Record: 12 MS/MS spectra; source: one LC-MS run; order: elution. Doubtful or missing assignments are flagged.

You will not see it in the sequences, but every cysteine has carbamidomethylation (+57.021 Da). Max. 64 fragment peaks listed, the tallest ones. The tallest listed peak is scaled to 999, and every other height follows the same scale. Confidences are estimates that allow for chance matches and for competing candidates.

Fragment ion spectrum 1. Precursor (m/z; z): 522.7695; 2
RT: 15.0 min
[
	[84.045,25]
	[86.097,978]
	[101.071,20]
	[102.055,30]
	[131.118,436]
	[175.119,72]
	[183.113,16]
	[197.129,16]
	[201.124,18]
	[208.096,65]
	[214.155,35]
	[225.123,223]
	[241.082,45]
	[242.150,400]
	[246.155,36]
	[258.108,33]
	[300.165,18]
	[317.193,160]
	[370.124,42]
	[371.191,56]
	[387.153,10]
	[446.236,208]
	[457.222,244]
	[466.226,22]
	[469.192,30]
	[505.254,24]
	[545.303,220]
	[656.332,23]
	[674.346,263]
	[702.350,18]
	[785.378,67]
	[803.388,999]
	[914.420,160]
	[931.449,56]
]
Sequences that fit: no confident match

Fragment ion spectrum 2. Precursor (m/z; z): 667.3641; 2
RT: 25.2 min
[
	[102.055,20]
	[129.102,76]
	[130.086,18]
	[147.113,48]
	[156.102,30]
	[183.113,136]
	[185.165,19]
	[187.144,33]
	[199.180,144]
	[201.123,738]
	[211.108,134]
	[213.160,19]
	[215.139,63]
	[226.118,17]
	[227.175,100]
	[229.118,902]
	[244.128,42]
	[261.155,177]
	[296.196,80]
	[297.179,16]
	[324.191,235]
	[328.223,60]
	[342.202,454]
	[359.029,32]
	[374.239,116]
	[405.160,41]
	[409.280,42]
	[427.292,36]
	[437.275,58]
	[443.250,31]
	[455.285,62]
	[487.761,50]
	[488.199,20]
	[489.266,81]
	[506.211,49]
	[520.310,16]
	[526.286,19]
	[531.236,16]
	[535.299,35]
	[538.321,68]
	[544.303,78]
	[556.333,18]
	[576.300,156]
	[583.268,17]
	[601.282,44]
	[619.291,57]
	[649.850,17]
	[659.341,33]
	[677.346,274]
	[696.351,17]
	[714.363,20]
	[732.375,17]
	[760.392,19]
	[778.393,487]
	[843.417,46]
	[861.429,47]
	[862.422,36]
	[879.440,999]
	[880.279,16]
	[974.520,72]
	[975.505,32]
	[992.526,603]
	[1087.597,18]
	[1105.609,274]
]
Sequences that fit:
* LDLTLARTMGDK: long shot
Peak identities: 129.102 = y1-H2O, 130.086 = y1-NH3, 147.113 = y1, 187.144 = internal-LT-CO, 201.123 = a2, 211.108 = b2-H2O, 215.139 = internal-LT, 229.118 = b2, 244.128 = y2-H2O, 324.191 = b3-H2O, 328.223 = internal-LTL, 342.202 = b3, 443.250 = b4, 487.761 = y9-H2O++, 538.321 = b5-H2O, 544.303 = y10-H2O++, 556.333 = b5, 778.393 = y7, 992.526 = y9, 1087.597 = y10-H2O, 1105.609 = y10

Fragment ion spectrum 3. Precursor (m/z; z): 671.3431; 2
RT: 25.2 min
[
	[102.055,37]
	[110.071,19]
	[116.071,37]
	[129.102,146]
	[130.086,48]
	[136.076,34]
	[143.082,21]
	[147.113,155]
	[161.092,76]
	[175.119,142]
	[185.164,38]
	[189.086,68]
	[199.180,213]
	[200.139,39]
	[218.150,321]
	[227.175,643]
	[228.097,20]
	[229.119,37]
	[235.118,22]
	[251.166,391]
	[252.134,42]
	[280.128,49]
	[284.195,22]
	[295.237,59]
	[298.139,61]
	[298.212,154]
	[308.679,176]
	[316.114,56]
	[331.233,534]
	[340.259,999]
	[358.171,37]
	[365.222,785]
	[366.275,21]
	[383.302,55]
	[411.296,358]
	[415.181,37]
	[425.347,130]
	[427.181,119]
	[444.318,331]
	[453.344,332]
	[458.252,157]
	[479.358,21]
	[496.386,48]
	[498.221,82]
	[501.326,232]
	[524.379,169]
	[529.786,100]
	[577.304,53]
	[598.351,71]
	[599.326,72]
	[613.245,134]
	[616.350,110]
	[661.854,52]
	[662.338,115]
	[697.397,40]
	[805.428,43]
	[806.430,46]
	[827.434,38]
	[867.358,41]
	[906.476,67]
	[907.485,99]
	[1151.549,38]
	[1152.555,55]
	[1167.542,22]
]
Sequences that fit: no reliable match

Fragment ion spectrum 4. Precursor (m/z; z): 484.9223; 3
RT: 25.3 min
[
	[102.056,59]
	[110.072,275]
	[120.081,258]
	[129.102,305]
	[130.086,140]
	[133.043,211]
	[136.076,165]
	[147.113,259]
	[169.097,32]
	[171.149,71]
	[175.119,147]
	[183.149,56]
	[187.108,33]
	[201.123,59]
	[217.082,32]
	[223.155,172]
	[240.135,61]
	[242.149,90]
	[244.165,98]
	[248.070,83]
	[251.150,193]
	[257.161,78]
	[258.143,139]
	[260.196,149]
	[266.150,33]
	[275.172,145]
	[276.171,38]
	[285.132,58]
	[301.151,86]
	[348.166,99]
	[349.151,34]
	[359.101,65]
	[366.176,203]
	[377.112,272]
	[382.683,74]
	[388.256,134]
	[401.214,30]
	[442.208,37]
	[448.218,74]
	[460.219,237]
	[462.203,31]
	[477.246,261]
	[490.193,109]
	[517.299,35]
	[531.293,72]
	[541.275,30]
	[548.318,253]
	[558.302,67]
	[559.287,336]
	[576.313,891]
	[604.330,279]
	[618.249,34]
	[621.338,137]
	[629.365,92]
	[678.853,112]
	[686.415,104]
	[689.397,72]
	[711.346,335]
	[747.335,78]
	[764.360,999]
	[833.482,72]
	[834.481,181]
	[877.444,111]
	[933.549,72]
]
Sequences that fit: no reliable match

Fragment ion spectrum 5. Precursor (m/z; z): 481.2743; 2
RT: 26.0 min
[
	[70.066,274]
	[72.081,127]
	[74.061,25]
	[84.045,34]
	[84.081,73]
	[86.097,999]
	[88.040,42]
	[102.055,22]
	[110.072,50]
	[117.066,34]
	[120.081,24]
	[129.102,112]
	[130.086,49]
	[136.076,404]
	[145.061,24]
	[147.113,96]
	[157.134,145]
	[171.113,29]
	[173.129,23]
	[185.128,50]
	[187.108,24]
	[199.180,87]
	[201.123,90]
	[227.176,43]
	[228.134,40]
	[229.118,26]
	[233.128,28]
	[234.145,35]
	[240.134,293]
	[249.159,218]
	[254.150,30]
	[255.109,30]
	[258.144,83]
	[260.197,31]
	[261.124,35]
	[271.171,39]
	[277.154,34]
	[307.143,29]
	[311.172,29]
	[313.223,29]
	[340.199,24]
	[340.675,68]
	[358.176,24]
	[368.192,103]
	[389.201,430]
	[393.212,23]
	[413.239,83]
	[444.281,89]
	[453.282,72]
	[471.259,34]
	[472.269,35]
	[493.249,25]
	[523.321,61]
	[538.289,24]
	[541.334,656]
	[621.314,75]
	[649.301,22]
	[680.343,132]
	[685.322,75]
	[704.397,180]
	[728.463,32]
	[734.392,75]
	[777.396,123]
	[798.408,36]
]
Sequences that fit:
* GSLYPPLSK: likely
Peak identities: 70.066 = imm(P), 84.081 = imm(K-NH3), 86.097 = imm(L/I), 117.066 = a2, 129.102 = y1-H2O, 130.086 = y1-NH3, 136.076 = imm(Y), 145.061 = b2, 147.113 = y1, 173.129 = internal-SL-CO, 201.123 = internal-SL, 233.128 = internal-YP-CO, 234.145 = y2, 240.134 = b3-H2O, 249.159 = internal-LY-CO, 258.144 = b3, 261.124 = internal-YP, 271.171 = y5++, 277.154 = internal-LY, 358.176 = internal-YPP, 444.281 = y4, 471.259 = internal-LYPP, 472.269 = p-H2O++, 523.321 = y5-H2O, 541.334 = y5, 704.397 = y6

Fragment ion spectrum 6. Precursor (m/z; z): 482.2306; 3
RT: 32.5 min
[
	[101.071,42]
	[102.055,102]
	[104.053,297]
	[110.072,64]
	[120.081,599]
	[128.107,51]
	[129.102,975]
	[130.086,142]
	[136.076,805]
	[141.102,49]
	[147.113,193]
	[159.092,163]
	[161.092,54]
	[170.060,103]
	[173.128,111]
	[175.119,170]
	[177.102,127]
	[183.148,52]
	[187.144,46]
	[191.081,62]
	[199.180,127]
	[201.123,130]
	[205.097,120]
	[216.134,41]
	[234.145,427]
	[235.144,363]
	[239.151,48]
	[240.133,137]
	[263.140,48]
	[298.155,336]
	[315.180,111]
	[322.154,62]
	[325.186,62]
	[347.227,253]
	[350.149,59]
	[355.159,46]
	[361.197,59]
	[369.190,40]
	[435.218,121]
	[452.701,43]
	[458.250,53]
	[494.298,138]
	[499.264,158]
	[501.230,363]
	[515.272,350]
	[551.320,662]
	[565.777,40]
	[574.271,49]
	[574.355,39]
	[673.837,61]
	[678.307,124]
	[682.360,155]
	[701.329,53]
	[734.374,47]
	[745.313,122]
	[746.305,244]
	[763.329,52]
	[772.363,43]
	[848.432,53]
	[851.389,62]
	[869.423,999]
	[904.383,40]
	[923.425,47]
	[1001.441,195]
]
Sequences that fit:
* QKFDEDMGFLSK: near certain
Calculated monoisotopic mass: 1443.6704 Da
Peak identities: 101.071 = a1, 102.055 = imm(E), 104.053 = imm(M), 120.081 = b2-H2O++, 129.102 = y1-H2O, 130.086 = y1-NH3, 147.113 = y1, 216.134 = y2-H2O, 234.145 = y2, 239.151 = b2-H2O, 240.133 = b2-NH3, 347.227 = y3, 494.298 = y4, 551.320 = y5, 682.360 = y6, 745.313 = b6-H2O, 746.305 = b6-NH3, 763.329 = b6

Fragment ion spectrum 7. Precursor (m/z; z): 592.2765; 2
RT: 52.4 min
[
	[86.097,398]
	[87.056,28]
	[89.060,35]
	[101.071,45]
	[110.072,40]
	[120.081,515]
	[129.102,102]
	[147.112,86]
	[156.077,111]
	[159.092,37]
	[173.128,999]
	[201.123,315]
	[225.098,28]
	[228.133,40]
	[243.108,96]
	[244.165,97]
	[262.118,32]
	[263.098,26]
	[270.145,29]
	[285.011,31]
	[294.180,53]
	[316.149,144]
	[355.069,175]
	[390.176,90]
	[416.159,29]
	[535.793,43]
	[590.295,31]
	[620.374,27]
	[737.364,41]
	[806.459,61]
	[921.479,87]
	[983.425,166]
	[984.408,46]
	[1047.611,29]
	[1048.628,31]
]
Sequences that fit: no reliable match

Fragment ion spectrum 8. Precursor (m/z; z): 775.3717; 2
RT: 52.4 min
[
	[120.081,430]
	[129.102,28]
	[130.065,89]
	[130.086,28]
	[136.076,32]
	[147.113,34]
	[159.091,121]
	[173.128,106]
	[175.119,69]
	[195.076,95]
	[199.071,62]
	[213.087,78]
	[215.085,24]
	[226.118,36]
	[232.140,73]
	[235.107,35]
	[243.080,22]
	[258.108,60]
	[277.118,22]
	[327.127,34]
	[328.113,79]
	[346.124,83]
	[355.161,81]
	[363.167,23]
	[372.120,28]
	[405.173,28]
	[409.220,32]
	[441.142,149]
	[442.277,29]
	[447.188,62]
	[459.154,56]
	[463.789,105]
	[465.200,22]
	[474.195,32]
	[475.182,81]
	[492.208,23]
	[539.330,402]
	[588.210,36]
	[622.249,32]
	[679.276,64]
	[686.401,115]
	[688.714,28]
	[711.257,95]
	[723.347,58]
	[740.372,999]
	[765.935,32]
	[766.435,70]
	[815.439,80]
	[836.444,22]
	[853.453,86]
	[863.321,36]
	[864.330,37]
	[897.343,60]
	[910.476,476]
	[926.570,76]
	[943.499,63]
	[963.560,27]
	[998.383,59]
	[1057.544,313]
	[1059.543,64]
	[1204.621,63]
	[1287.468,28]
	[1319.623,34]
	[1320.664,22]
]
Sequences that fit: unidentified
Seems to contain ions of: ETNFFGIPAYSFR (2+), giving 175.119 = y1, 409.220 = y3, 492.208 = b4, 740.372 = y6, 853.453 = y7, 910.476 = y8, 1057.544 = y9, 1204.621 = y10

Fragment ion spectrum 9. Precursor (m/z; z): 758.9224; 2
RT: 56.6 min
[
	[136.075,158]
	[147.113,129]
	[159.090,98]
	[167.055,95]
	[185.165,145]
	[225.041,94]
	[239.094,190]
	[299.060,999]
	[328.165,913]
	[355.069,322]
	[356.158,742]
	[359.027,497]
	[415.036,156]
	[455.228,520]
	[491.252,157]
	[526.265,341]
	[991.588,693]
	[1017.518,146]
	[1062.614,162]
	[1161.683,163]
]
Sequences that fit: not identified

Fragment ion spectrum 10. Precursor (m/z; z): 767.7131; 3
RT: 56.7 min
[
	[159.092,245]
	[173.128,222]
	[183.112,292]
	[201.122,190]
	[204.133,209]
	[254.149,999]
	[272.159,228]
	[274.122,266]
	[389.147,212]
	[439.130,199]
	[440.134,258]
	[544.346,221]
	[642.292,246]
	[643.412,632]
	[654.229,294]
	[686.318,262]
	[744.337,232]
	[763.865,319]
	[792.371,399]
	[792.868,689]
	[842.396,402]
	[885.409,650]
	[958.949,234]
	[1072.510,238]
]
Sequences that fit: none found

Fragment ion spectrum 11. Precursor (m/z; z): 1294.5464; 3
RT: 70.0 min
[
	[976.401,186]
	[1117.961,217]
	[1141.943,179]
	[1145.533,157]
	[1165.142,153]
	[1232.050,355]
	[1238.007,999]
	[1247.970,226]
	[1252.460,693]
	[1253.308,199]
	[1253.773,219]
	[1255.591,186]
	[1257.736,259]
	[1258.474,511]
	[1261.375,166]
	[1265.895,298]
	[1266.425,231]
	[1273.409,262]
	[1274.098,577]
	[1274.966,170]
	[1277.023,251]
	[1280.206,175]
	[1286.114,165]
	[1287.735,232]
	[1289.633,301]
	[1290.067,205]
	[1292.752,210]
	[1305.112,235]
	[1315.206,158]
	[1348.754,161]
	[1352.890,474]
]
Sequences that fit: no confident match

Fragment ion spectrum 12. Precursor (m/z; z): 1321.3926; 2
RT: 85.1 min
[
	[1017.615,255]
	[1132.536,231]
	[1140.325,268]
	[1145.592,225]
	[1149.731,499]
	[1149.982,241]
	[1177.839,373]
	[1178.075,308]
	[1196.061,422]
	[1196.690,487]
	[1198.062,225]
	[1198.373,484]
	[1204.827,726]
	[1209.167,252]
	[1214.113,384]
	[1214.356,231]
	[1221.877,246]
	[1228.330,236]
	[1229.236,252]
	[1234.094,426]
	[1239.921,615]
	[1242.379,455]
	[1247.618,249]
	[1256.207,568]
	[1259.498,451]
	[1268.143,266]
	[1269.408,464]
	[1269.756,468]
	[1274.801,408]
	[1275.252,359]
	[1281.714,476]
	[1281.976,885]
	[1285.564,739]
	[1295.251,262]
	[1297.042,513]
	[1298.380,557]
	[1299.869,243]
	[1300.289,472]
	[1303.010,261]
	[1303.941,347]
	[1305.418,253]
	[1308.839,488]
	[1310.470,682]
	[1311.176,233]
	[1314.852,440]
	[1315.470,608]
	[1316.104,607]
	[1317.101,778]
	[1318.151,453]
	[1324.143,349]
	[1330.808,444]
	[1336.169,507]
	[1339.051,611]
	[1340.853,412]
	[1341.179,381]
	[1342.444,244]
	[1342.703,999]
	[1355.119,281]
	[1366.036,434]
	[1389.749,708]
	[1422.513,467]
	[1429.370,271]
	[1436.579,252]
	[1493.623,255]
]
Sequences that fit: unassigned

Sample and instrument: The sample was sourced from Nezara viridula. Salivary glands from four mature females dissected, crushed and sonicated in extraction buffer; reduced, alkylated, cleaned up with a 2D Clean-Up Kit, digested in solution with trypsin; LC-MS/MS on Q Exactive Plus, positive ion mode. Conditions of this sample: material: salivary glands; sex and stage: mature female; extract: soluble protein extract, trypsin digest. The proteins had been digested by trypsin. Instrument | Q Exactive Plus.